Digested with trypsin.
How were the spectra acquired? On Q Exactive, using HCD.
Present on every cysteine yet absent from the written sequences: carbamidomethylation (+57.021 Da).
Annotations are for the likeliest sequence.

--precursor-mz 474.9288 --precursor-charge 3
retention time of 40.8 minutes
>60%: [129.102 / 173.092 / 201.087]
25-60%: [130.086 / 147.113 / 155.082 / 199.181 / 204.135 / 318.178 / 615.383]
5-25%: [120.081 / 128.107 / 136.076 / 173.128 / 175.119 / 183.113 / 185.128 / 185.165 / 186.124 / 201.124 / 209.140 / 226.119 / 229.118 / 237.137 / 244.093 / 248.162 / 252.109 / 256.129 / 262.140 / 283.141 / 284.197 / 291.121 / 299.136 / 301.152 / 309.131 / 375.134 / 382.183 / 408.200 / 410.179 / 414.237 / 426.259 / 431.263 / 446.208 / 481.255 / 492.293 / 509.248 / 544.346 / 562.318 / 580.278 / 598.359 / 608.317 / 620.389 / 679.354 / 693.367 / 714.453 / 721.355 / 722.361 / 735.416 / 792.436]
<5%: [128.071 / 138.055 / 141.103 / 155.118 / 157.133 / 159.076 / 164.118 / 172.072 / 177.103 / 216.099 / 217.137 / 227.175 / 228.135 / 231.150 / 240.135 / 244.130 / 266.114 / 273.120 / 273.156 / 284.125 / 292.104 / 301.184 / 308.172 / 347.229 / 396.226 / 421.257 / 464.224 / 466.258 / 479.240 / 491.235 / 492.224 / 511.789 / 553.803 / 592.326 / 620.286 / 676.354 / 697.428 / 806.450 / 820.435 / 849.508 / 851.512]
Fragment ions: 147.113 [y_1], 204.135 [y_2], 318.178 [y_3], 431.263 [y_4], 544.346 [y_5], 615.383 [y_6], 714.453 [y_7], 851.512 [y_8], 426.259 [y_8^2], 511.789 [y_10^2], 562.318 [y_11^2], 201.087 [b_2], 129.102 [y_1-H2O], 130.086 [y_1-NH3], 186.124 [y_2-H2O], 301.152 [y_3-NH3], 414.237 [y_4-NH3], 598.359 [y_6-NH3], 697.428 [y_7-NH3], 553.803 [y_11-NH3^2], 173.092 [a_2], 273.120 [TGN internal], 284.197 [VAL internal], 308.172 [HVA internal], 309.131 [GNH internal], 408.200 [GNHV internal], 410.179 [TGNH internal], 421.257 [HVAL internal]
Top candidate: AEVTGNHVALLNGK
Reliability: secure
Chemical formula: C61H103N19O20
Error: +1.3 ppm
Intensity explained: 50%
Precursor neutral mass: 1421.765 Da
Order not shown by the fragments: A1-E2, G5-N6